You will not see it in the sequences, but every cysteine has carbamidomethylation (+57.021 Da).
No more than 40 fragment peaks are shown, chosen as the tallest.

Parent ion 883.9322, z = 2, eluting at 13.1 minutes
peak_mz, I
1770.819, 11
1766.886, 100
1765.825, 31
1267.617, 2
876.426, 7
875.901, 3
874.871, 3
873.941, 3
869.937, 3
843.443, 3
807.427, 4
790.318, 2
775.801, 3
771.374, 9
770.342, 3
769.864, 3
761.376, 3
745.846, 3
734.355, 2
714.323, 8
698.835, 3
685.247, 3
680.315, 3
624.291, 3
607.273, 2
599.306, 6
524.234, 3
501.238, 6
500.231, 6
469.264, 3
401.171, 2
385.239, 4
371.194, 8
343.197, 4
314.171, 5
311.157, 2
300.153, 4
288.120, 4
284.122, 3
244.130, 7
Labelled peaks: b3 = 300.153, a4 = 343.197, b4 = 371.194, b5 = 500.231, b6 = 599.306, y5-NH3 = 607.273, y5 = 624.291, y12++ = 698.835, b7 = 714.323, y13++ = 734.355, y14++ = 769.864, y11 = 1267.617
Top hit: VEAAEVDSIQTQADYK (0.80)
Precursor neutral mass: 1765.850 Da

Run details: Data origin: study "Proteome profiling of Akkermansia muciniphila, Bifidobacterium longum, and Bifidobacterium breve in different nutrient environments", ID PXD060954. This sample is of Akkermansia muciniphila ATCC BAA-835 origin. The sample: strain: ATCC BAA-835; treatment: monoculture; medium: BHI base medium; material: cell pellet; time: 24 h. Cleavage enzyme: trypsin. Which instrument? timsTOF Pro.